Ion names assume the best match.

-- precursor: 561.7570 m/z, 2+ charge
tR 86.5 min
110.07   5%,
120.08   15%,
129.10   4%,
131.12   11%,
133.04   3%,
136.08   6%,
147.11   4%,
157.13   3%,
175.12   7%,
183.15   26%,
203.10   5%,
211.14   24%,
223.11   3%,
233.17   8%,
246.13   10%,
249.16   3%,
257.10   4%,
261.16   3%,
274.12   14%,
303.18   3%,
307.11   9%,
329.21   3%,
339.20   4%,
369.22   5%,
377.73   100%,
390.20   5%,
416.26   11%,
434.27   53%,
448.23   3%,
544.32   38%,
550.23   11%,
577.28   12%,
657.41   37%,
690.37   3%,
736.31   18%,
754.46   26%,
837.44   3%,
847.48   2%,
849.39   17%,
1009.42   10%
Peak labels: 147.11 (y1 +K) | 390.20 (y3 +NE) | 550.23 (y4 +C[+57.0215]) | 736.31 (y5 +W) | 849.39 (y6 +I) | 1009.42 (y7 +C[+57.0215]) | 274.12 (b2 +IC[+57.0215]) | 129.10 (y1-H2O) | 246.13 (a2) | 133.04 (imm. C(cam))
Peptide: IC[+57.0215]IWC[+57.0215]NEK
Chance of being right: 0.75
Close rivals: IC[+57.0215]LWC[+57.0215]NEK, 0.25
Precursor neutral mass: 1121.499 Da

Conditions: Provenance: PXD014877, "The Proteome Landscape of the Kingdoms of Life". Recorded for this sample: organism: Gallus gallus; fraction: high-pH fraction 7. Digested with trypsin. Instrument: Q Exactive (fragmentation by HCD).